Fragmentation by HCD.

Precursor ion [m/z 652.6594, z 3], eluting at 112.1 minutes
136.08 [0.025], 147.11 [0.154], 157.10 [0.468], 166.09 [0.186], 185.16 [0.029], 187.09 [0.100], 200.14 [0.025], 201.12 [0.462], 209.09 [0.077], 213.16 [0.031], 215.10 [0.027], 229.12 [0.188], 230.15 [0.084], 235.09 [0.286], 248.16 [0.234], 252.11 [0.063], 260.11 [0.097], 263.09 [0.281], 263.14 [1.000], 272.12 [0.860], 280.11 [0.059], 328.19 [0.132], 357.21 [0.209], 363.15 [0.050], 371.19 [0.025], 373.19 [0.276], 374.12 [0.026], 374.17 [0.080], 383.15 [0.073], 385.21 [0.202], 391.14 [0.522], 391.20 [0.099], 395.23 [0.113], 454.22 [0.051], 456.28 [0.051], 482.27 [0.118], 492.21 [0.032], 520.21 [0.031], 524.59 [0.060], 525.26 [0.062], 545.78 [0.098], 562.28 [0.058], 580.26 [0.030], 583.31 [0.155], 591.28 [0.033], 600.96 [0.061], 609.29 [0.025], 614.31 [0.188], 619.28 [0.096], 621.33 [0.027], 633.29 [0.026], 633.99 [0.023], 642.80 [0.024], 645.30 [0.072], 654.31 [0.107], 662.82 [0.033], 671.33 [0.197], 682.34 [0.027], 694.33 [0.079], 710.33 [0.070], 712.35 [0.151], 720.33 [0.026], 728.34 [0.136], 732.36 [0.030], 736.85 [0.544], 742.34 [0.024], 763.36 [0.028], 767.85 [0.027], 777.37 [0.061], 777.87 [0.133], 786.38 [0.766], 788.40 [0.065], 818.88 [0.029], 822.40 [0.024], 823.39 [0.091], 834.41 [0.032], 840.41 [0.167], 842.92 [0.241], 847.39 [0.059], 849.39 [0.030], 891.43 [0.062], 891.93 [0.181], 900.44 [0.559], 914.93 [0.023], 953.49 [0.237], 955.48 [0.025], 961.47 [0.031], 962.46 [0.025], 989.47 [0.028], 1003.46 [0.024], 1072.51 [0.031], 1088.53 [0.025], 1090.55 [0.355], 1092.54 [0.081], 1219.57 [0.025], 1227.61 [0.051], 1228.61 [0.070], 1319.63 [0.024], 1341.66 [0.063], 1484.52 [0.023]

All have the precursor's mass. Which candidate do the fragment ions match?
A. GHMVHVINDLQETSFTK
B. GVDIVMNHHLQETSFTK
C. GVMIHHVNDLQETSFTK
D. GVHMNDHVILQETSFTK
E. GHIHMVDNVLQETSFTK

Answer: B (GVDIVMNHHLQETSFTK). A count of matched b and y ions gives 9 for A, 20 for B, 11 for C, 11 for D and 9 for E.

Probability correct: 0.99
Peak labels: 272.12: b3; 786.38: y13²⁺; 900.44: y15²⁺; 736.85: y12²⁺; 157.10: b2; 201.12: DI-CO internal; 1090.55: y9; 842.92: y14²⁺; 953.49: y8; 248.16: y2; 357.21: a4; 385.21: b4; 671.33: y11²⁺; 614.31: y10²⁺; 229.12: DI internal; 840.41: y7; 583.31: y5; 147.11: y1; 712.35: y6; 728.34: y12-NH3²⁺; 777.87: y13-NH3²⁺; 328.19: VDI internal; 395.23: y3; 545.78: y9²⁺; 823.39: y7-NH3; 230.15: y2-H2O; 383.15: MNH internal; 1228.61: y10 isotope; 1341.66: y11; 252.11: NH internal; 891.43: y15-H2O²⁺; 777.37: y13-H2O²⁺; 562.28: y14³⁺; 1227.61: y10; 662.82: y11-NH3²⁺; 834.41: y14-NH3²⁺; 213.16: IV internal; 520.21: MNHH internal; 849.39: b8-NH3; 185.16: IV-CO internal; 215.10: VD internal; 371.19: LQE internal; 822.40: y7-H2O